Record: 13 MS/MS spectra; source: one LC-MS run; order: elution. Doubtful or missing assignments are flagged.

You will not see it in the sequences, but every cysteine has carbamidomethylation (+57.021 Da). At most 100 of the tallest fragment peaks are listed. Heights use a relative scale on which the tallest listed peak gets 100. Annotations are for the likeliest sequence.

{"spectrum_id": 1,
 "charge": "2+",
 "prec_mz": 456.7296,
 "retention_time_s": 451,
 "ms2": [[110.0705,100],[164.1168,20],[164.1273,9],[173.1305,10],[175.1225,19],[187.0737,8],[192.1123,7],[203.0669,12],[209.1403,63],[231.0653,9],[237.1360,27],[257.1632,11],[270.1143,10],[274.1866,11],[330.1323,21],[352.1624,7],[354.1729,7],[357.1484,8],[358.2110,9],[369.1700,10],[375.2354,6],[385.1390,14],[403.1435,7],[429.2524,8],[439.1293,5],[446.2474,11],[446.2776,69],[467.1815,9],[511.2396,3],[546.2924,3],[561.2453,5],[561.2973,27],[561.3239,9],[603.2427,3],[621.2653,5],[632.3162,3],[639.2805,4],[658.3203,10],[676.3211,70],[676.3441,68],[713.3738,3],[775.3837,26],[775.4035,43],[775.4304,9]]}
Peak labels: immonium H at 110.0705, y6 at 676.3211, y4 at 446.2776, a2 at 209.1403, y7 at 775.4035, b2 at 237.1360, y5 at 561.2973, internal VDD at 330.1323, y2 at 274.1866, y2-NH3 at 257.1632, y6-H2O at 658.3203, y3-NH3 at 358.2110, b4 at 467.1815, y4-NH3 at 429.2524, internal DA at 187.0737, internal DDAT at 403.1435, b3 at 352.1624, y3 at 375.2354, b6-H2O at 621.2653, b6 at 639.2805
Call: HVDDATVR
Certainty: near certain, 99%
Theoretical neutral mass: 911.4461 Da; Precursor error: -1.6 ppm; Order not shown by the fragments: V7-R8

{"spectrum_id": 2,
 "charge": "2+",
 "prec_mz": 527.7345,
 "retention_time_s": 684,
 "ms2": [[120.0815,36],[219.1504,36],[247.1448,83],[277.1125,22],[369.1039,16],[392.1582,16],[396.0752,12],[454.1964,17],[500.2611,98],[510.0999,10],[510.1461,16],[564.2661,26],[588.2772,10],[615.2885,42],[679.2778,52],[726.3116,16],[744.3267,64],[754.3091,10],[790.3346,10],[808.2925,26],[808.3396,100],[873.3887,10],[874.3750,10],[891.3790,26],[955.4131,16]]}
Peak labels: y7 at 808.3396, y5-CH4SO at 500.2611, b2 at 247.1448, y7-CH4SO at 744.3267, y6 at 679.2778, y6-CH4SO at 615.2885, immonium F at 120.0815, a2 at 219.1504, y5 at 564.2661
Call: VFEDGGQM[Oxidation]R
Certainty: very likely, 90%
Theoretical neutral mass: 1053.4549 Da; Precursor error: -0.5 ppm; Order not shown by the fragments: V1-F2, G5-R9

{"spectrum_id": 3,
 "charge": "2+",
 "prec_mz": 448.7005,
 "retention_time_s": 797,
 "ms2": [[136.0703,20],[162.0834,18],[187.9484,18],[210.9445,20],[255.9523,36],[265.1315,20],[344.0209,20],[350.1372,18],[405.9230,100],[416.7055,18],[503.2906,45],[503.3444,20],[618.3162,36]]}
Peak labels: y4 at 503.2906, y5 at 618.3162, parent-CH4SO 2+ at 416.7055
Call: M[Oxidation]MDLSQR
Certainty: toss-up, 55%
Alternatives: MM[Oxidation]DLSQR - long shot, 35%
Too few site-determining ions to place the modification firmly.

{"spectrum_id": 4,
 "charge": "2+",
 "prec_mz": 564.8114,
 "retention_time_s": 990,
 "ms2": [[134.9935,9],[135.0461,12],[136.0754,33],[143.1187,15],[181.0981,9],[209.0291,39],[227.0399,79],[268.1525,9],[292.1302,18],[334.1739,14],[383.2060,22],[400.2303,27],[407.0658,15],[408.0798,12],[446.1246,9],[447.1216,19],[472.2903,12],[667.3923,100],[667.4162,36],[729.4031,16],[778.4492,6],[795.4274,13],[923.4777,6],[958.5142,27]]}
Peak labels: y6 at 667.3923, immonium Y at 136.0754, y8 at 958.5142, y3 at 400.2303, y3-NH3 at 383.2060, internal YQ at 292.1302, b7 at 729.4031, a2 at 143.1187, b3 at 334.1739
Call: GIYQPAVPQR
Certainty: very likely, 90%
Theoretical neutral mass: 1127.6087 Da; Precursor error: -0.4 ppm; Order not shown by the fragments: G1-I2, P5-V7, P8-R10

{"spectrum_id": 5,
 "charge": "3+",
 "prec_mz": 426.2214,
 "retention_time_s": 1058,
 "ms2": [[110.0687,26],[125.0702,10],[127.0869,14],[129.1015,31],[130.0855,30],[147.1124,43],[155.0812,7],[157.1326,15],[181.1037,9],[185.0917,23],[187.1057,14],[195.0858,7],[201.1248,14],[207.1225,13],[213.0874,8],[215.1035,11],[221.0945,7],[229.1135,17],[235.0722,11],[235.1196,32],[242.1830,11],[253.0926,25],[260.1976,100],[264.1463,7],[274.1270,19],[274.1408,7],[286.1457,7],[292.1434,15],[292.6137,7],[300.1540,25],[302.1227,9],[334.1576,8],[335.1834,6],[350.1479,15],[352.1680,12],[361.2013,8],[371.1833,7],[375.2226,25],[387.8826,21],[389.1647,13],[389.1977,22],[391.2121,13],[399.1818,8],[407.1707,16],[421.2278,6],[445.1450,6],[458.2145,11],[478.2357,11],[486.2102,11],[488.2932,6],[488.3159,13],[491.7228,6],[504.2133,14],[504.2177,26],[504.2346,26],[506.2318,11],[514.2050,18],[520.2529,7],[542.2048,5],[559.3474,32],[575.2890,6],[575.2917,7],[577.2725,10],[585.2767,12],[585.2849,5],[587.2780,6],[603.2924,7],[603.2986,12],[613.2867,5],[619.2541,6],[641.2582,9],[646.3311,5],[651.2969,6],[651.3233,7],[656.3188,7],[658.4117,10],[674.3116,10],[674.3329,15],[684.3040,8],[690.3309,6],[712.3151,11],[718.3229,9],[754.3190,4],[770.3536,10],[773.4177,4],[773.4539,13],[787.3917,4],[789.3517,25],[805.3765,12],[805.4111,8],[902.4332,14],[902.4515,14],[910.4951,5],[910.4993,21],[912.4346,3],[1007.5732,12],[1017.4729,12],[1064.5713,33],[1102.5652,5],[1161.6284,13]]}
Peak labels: y2 at 260.1976, y1 at 147.1124, y10 at 1064.5713, y5 at 559.3474, y1-H2O at 129.1015, y1-NH3 at 130.0855, immonium H at 110.0687, b5 at 504.2177, b8 at 789.3517, y3 at 375.2226, internal AID at 300.1540, a2 at 185.0917, y11 3+ at 387.8826, y8 at 910.4993, internal GPHD at 407.1707, internal PHD at 350.1479, internal GPH at 292.1434, b9 at 902.4332, y4 at 488.3159, y7 at 773.4539, y11 at 1161.6284, b10 at 1017.4729, b5-H2O at 486.2102, y6 at 658.4117, b7 at 718.3229, b2 at 213.0874, internal PHDVA at 520.2529, internal PGPHDV at 603.2924, b6 at 619.2541
Call: DPGPHDVAIDIK
Certainty: near certain, 99%
Theoretical neutral mass: 1275.6459 Da; Precursor error: -2.8 ppm; Order not shown by the fragments: G3-P4

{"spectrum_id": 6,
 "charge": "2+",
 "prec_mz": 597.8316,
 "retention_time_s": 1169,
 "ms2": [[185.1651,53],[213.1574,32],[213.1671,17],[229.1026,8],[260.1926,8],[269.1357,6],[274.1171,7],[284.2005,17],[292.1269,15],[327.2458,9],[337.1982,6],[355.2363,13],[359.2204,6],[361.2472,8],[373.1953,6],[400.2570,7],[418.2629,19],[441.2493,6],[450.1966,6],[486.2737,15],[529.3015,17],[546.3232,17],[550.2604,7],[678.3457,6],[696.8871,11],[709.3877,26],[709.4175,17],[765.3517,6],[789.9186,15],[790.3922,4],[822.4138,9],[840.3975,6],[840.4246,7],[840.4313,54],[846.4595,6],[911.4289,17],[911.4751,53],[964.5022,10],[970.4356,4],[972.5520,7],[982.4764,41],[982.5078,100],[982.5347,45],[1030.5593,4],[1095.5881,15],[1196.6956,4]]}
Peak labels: y9 at 982.5078, y7 at 840.4313, a2 at 185.1651, y8 at 911.4751, b2 at 213.1574, y6 at 709.3877, y4 at 418.2629, b3 at 284.2005, y5-NH3 at 529.3015, y5 at 546.3232, b5 at 486.2737, internal YQ at 292.1269, y10 at 1095.5881, b4 at 355.2363, y9-H2O at 964.5022, y7-H2O at 822.4138, y2 at 260.1926, y3 at 361.2472, y4-H2O at 400.2570, internal YQGT at 450.1966, b10-H2O at 1030.5593
Call: VLAAMYQGTIK
Certainty: near certain, 99%
Theoretical neutral mass: 1193.6478 Da; Precursor error: +0.7 ppm; Order not shown by the fragments: I10-K11

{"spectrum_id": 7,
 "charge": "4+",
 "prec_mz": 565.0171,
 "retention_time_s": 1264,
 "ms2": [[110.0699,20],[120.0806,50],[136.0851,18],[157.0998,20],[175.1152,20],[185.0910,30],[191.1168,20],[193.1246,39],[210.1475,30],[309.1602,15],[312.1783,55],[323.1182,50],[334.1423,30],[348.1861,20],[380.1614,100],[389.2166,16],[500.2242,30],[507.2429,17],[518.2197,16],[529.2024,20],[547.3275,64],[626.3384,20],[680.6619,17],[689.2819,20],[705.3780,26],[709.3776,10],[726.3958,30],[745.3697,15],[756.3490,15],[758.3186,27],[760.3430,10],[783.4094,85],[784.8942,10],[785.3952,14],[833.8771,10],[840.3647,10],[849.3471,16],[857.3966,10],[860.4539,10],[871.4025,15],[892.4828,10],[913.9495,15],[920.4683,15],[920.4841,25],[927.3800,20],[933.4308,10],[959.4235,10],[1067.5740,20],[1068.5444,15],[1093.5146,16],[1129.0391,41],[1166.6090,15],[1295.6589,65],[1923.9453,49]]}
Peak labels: y7 at 783.4094, y11 at 1295.6589, y2 at 312.1783, immonium F at 120.0806, y17 at 1923.9453, parent 2+ at 1129.0391, b3 at 334.1423, y6 at 726.3958, a2 at 191.1168, b7 at 689.2819, immonium H at 110.0699, b5 at 518.2197, y16 2+ at 913.9495, y8 at 920.4683, y10 at 1166.6090, y13 2+ isotope at 785.3952, y13 2+ at 784.8942
Call: FADPSGNCLEVFHGTALEHR
Certainty: near certain, 99%
Theoretical neutral mass: 2256.0382 Da; Precursor error: +0.5 ppm; Order not shown by the fragments: F1-D3, G6-N7, C8-L9, V11-F12, T15-E18, H19-R20

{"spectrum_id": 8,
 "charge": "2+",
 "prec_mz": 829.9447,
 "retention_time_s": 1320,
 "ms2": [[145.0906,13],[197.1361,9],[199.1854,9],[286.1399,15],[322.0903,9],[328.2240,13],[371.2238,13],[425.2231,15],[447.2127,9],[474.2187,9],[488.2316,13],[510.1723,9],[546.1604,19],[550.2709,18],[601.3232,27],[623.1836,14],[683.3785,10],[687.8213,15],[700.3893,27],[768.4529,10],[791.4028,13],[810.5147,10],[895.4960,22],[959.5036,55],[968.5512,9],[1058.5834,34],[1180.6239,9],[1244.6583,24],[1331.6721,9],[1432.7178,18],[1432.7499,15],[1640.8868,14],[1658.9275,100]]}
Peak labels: y8 at 959.5036, y9 at 1058.5834, b6 at 601.3232, b7 at 700.3893, y4 at 550.2709, y13 at 1432.7178, internal GEV at 286.1399, b3 at 328.2240, a2 at 199.1854, y12 at 1331.6721
Call: ILTSGEVQPAIDM[Oxidation]LR
Certainty: very likely, 90%
Theoretical neutral mass: 1657.8709 Da; Precursor error: +2.4 ppm; Order not shown by the fragments: S4-E6, Q8-I11, D12-R15

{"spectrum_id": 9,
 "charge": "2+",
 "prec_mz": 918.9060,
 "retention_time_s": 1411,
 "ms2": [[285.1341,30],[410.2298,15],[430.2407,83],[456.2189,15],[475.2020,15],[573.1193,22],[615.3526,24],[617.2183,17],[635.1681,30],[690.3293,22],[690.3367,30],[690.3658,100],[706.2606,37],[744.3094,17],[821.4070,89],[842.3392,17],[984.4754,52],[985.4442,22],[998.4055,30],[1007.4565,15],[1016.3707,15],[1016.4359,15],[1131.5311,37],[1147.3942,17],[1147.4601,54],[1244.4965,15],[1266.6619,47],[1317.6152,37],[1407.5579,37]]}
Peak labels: y6 at 690.3658, y7 at 821.4070, y4 at 430.2407, b10 at 1147.4601, y8 at 984.4754, b12 at 1407.5579, b7 at 706.2606, y9 at 1131.5311, y11 at 1317.6152, b9-H2O at 998.4055, b11 at 1244.4965
Call: LGSDM[Oxidation]GEFYMPYPGTR
Certainty: very likely, 90%
Theoretical neutral mass: 1835.7859 Da; Precursor error: +6.3 ppm; Order not shown by the fragments: L1-M5, G6-E7, P13-R16

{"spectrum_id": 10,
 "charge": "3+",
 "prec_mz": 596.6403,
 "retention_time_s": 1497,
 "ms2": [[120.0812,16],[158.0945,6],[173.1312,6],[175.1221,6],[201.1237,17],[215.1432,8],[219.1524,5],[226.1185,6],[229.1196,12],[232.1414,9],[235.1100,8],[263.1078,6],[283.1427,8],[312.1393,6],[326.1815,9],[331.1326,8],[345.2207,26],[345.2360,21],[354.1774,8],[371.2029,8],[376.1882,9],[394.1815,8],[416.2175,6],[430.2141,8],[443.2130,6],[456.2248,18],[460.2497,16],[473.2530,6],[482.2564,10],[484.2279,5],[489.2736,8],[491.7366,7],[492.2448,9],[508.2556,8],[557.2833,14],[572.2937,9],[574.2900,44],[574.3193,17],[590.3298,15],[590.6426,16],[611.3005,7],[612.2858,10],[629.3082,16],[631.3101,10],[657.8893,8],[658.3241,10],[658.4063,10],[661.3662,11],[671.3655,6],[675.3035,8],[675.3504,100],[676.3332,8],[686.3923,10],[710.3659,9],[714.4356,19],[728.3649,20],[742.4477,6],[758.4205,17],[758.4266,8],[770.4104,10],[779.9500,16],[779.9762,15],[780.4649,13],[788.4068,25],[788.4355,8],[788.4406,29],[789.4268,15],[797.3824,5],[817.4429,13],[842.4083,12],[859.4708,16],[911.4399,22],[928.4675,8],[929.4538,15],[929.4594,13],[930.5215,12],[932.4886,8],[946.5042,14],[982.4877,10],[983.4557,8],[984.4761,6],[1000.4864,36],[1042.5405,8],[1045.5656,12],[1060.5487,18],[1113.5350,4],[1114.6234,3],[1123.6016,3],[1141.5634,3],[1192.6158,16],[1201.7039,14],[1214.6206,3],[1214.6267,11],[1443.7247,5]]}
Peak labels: y6 at 675.3504, y5 at 574.2900, b11 at 1000.4864, y3 at 345.2207, b10-H2O at 911.4399, b8 at 728.3649, y10 at 1060.5487, internal DL-CO at 201.1237, b7 at 629.3082, immonium F at 120.0812, y4 at 460.2497, parent-H2O 3+ at 590.6426, y8 at 859.4708, b10 at 929.4538, y9 at 946.5042, y9-NH3 at 929.4594, b9 at 842.4083, internal DL at 229.1196, y6-NH3 at 658.3241, b7-NH3 at 612.2858, y7-H2O at 770.4104, b11-H2O at 982.4877, b8-H2O at 710.3659, a5 at 326.1815, y2 at 232.1414, b5 at 354.1774, y9-H2O at 928.4675, b11-NH3 at 983.4557, y7 at 788.4355, y10-H2O at 1042.5405, b4 at 283.1427, b7-H2O at 611.3005, y1 at 175.1221, y1-NH3 at 158.0945, internal PGA at 226.1185, b13 at 1214.6206
Call: GPGAAQFVNSALTNDLGR
Certainty: near certain, 99%
Theoretical neutral mass: 1786.8962 Da; Precursor error: +1.6 ppm; Order not shown by the fragments: G1-A4, Q6-F7

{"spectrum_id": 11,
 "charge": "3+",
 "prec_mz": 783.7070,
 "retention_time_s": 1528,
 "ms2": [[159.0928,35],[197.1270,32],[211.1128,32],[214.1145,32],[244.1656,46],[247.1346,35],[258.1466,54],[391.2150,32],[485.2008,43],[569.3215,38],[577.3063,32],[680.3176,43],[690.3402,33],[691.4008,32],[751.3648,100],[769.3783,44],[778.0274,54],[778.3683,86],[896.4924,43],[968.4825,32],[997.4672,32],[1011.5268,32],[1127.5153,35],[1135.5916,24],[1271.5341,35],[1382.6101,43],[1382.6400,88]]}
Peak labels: y7 at 751.3648, parent-NH3 3+ isotope at 778.3683, b3 at 258.1466, parent-NH3 3+ at 778.0274, y2 at 244.1656, y13 at 1382.6101, internal PASND at 485.2008, y6 at 680.3176, y10 at 1127.5153, b11 at 1135.5916
Call: SLGVYAVNYPASNDFASSDFPK
Certainty: very likely, 90%
Theoretical neutral mass: 2348.0961 Da; Precursor error: +1.3 ppm; Order not shown by the fragments: S1-G3, V4-Y9, P10-A11, N13-F15, S17-F20, P21-K22

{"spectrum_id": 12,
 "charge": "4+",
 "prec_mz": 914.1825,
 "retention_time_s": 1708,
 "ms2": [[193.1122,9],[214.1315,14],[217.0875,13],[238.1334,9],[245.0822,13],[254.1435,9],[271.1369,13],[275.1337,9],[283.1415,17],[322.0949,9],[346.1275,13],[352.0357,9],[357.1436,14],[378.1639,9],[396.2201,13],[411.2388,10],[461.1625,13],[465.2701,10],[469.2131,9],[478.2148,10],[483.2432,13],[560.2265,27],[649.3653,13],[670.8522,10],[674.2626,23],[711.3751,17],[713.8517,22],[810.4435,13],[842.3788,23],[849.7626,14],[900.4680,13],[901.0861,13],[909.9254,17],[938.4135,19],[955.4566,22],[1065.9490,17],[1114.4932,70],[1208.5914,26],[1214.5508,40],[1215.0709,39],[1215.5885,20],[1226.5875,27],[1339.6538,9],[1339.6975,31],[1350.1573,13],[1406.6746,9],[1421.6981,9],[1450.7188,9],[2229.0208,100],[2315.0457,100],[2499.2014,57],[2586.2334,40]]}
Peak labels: y22 at 2315.0457, y21 2+ at 1114.4932, y23 2+ at 1214.5508, b5 at 560.2265, b12 at 1226.5875, b12-H2O at 1208.5914, b6 at 674.2626, y16-H2O 2+ at 842.3788, b9-NH3 at 938.4135, internal NPA at 283.1415, parent-NH3 4+ at 909.9254, y8 at 810.4435, b3 at 346.1275, y6-NH3 at 649.3653, y26 2+ at 1350.1573, b13 at 1339.6538, y27 2+ at 1406.6746
Call: DETDVNPAILSALSPNADENHDFFSGSGSSYVIGK
Certainty: very likely, 90%
Theoretical neutral mass: 3652.6805 Da; Precursor error: +5.6 ppm; Order not shown by the fragments: D1-T3, D4-V5, P7-A8, L10-A12, P15-S27, G28-K35

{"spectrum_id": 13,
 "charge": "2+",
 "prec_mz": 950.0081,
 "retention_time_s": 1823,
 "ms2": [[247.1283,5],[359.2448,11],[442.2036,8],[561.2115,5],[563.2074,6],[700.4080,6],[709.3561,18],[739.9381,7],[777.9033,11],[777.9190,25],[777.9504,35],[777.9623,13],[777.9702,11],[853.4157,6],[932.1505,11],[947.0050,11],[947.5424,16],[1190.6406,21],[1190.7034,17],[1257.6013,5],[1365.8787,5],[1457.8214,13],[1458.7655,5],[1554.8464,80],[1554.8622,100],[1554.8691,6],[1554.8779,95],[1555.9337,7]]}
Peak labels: y16 at 1554.8622, y16 2+ at 777.9504, y12 at 1190.6406, b8 at 709.3561, y9 at 947.5424, y15 at 1457.8214, y3 at 359.2448, b5 at 442.2036, b10 at 853.4157
Call: GTGEPPGIGSVGGLFVDALR
Certainty: very likely, 90%
Theoretical neutral mass: 1897.9898 Da; Precursor error: +6.2 ppm; Order not shown by the fragments: G1-E4, P6-I8, G9-S10, G12-D17, A18-R20

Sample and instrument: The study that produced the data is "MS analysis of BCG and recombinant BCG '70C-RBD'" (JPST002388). The study checks expression of a recombinant fusion protein (MPB70 C-terminal region with the SARS-CoV-2 spike receptor-binding domain) in Mycobacterium bovis BCG. Culture filtrate and cell lysate of parental BCG and recombinant BCG 70C-RBD were separated by SDS-PAGE, and bands near 40 and 60 kDa were analysed by LC-MS/MS. Sample details: organism: Mycobacterium bovis BCG; medium: Sauton medium; extract: SDS-PAGE gel band, in-gel trypsin digest. Digestion enzyme: trypsin. Acquisition instrument: TripleTOF 5600.